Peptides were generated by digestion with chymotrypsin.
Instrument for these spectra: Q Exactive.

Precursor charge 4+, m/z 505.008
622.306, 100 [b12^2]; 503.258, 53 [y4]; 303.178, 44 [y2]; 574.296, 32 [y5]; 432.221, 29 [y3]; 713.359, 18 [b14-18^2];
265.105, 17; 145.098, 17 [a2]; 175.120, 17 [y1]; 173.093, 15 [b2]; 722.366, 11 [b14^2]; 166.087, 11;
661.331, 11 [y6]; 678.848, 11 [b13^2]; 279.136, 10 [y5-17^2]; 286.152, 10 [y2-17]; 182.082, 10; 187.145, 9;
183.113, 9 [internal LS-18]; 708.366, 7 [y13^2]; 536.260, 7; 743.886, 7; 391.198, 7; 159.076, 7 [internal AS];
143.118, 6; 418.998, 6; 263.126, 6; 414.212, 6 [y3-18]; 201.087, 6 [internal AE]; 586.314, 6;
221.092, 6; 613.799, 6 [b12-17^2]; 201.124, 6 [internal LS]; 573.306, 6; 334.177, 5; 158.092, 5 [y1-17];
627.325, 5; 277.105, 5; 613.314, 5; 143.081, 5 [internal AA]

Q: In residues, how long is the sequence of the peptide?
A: The peptide has 19 residues.

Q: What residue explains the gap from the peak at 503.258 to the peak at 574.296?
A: It works out to 71.038, which fits alanine (A) (residue mass 71.037).

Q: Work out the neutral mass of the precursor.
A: Mass (neutral) 2016.003 Da, computed as (m/z − 1.00728) × 4.

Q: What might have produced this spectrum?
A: TASGERDRLAADLSAAEQR
Match probability: 0.99